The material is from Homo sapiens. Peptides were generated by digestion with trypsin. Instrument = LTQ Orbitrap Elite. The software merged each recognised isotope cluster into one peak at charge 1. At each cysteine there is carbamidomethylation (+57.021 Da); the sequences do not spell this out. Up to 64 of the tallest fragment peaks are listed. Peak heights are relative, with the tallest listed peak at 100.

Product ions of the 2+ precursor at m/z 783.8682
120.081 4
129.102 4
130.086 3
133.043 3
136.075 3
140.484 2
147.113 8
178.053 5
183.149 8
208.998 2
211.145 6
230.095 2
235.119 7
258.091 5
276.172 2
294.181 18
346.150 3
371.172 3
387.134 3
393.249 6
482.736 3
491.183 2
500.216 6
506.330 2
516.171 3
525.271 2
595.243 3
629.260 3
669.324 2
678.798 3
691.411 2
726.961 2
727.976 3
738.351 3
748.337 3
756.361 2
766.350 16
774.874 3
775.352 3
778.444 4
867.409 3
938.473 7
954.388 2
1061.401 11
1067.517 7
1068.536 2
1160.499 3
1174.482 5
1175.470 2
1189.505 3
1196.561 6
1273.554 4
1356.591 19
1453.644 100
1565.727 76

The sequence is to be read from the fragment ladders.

The precursor ion at m/z 783.8682 carries charge 2+, so its neutral mass is 1565.722 Da.

y ladder as read from the C-terminus, with water plus a proton (19.018) as the base:
y1 147.113: +128.095 = K
y2 294.181: +147.068 = F
y3 393.249: +99.068 = V
y4 506.330: +113.081 = L/I
y6 691.411: +185.081 = maybe A + N, or G + Q; order not shown
y7 778.444: +87.033 = S
y8 938.473: +160.029 = C(+57.02)
y9 1067.517: +129.044 = E
y10 1196.561: +129.044 = E
y11 1356.591: +160.030 = C(+57.02)
y12 1453.644: +97.053 = P
Step from the final y ion to the whole peptide (MH+): 113.09 = L/I

b-ion series, N-terminus onward, starting at 1.007 (a proton):
b2 211.145: +210.138 = maybe L/I + P; order not shown
b3 371.172: +160.027 = C(+57.02)
b4 500.216: +129.044 = E
b5 629.260: +129.044 = E
b 1061.401: +432.141 = a gap (residues unknown)
b 1174.482: +113.081 = L/I
b 1273.554: +99.072 = V
Gap from the last b ion to MH+ - H2O: 275.16 = maybe F + K; order not shown

Result: LPCEECS<185.081>LVFK, incomplete where a mass is shown. I and L are not distinguished.

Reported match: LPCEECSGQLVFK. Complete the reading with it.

The gap of 185.081 is GQ, calculated 185.080.
The whole peptide comes to 1565.722 Da, against 1565.722 measured.

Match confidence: almost certain, 99%
Ions assigned: {"y1": 147.11, "y2": 294.18, "y3": 393.25, "y4": 506.33, "y6": 691.41, "y7": 778.44, "y8": 938.47, "y9": 1067.52, "y10": 1196.56, "y11": 1356.59, "y11(2+)": 678.80, "y12": 1453.64, "b2": 211.15, "b3": 371.17, "b4": 500.22, "b5": 629.26, "b9": 1061.40, "b10": 1174.48, "b11": 1273.55, "y1-18": 129.10, "y1-17": 130.09, "y2-18": 276.17, "a2": 183.15, "p-17(2+)": 775.35, "int. PC-28": 230.10, "int. PC": 258.09, "int. PCE": 387.13, "F immonium": 120.08, "C(cam) immonium": 133.04}